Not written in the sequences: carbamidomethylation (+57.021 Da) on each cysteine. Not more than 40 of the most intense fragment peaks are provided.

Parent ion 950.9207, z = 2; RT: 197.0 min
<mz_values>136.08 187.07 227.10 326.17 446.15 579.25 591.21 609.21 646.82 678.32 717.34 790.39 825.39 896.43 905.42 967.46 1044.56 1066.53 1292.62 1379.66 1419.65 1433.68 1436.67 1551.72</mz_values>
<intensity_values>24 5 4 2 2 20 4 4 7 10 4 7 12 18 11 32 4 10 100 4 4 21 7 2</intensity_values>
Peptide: GEYDGSPEVAAFVGEMSR
Chance of being right: 99%
Modifications: none
Elemental formula: C81H121N21O30S
Calculated monoisotopic mass: 1899.8309 Da
Precursor mass error: -2.1 ppm
Intensity explained: 85%
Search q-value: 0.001
From protein: Membrane-bound lytic murein transglycosylase B (mltB, Q88DM0)
Position in protein: 42-59
Observed mass: 1899.827 Da
Cleavage: one end was not made by the enzyme
Stretches of unproven order: G1-E2, P7-E8, G14-R18
Labelled peaks: 579.25 (y5); 678.32 (y6); 825.39 (y7); 896.43 (y8); 967.46 (y9); 1066.53 (y10); 1292.62 (y12); 646.82 (y12²⁺); 1379.66 (y13); 1436.67 (y14); 1551.72 (y15); 187.07 (b2); 609.21 (b6); 1419.65 (y14-NH3); 591.21 (b6-H2O); 227.10 (int(PE)); 326.17 (int(PEV)); 136.08 (immonium Y)

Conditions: organism=Pseudomonas putida KT2440. Conditions of this sample: strain: PaW85 (KT2440 isogenic); material: whole cells; genotype: rluA deletion; medium: M9 glucose + casamino acids; time: mid-log phase. Enzymatic digestion was performed using trypsin. Instrument | LTQ Orbitrap XL.